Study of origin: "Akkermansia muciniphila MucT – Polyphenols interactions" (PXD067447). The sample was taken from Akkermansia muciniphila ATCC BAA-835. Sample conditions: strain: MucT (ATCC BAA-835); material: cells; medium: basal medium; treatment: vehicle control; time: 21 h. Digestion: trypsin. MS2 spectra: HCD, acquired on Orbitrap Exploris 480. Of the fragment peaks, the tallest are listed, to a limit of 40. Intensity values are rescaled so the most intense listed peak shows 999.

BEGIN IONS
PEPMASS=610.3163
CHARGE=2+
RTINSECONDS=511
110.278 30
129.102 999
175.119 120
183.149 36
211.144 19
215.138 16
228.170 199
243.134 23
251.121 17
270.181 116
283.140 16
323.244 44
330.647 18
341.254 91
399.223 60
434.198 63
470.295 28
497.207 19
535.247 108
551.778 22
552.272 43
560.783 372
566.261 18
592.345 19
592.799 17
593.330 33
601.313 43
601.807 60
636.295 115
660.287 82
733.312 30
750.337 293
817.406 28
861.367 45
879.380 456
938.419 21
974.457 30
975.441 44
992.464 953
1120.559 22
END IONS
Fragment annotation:
mz,ion
175.12,y1+
434.20,y4+
535.25,y5+
636.30,y6+
750.34,y7+
879.38,y8+
992.46,y9+
1120.56,y10+
560.78,y10++
228.17,b2+
341.25,b3+
470.30,b4+
733.31,y7-NH3+
861.37,y8-H2O+
974.46,y9-H2O+
975.44,y9-NH3+
551.78,y10-H2O++
552.27,y10-NH3++
211.14,b2-NH3+
323.24,b3-H2O+
601.31,prec-H2O++
601.81,prec-NH3++
215.14,int. LE-CO
243.13,int. LE
Best candidate: VKLENTTGSDR (99%)
Mods: none; Molecular formula: C49H86N16O20; Calculated monoisotopic mass: 1218.6204 Da; Explained intensity: 68%; Bonds covered: 8 of 10; Measured neutral mass: 1218.618 Da; Residues the ladder does not order: G8-D10